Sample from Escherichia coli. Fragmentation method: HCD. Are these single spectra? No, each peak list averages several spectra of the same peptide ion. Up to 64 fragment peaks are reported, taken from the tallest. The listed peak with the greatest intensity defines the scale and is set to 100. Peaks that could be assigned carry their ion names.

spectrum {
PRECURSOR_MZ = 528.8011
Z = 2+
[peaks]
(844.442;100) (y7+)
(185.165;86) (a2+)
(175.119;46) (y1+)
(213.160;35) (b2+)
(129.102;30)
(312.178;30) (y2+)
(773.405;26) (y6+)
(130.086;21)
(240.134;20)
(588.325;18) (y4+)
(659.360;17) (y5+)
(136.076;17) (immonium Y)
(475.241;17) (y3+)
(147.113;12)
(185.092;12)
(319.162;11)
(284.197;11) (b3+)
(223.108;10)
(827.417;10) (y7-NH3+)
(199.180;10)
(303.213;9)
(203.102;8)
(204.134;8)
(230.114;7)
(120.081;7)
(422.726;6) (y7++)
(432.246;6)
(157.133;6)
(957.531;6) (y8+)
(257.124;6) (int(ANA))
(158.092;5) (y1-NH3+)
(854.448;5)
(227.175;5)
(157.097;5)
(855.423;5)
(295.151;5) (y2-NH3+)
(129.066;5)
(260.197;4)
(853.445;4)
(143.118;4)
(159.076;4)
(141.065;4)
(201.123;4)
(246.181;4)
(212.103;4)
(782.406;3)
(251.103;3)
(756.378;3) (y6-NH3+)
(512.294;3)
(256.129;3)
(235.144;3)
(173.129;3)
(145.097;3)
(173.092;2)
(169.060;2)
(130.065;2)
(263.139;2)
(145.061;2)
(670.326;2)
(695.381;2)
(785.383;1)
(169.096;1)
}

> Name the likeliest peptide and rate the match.
1) VIANALYHR [99%]

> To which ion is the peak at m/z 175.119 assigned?
At m/z 175.119: y1+, corresponding to the last residue (R), charge 1+.

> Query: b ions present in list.
b2 and b3.